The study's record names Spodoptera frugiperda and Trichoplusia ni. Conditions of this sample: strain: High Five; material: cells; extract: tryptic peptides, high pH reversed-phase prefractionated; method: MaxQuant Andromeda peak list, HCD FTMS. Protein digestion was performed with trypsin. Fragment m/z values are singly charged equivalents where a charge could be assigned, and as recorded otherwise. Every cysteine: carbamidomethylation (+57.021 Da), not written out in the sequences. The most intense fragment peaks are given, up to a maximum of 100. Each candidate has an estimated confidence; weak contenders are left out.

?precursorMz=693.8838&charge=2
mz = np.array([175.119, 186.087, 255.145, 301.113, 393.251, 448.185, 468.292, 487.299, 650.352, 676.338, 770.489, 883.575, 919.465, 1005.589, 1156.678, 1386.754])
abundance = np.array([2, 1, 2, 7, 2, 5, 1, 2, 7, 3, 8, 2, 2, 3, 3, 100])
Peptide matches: {"TESDAIGIIPSKR": 0.90}
Modified residues: none | Formula: C59H103N17O21 | Theoretical neutral mass: 1385.7514 Da | Precursor mass error: +1.2 ppm | Intensity explained: 78% | Backbone bonds with an ion: 5 of 12 | Source protein: Disks large 1 tumor suppressor protein isoform X1 (LOC113497791, A0A7E5VYW9) | Organism: Trichoplusia ni | Precursor neutral mass: 1385.753 Da
Fragment ions: 175.12 = y1 | 487.30 = y4 | 770.49 = y7 | 883.58 = y8 | 1156.68 = y11 | 1386.75 = p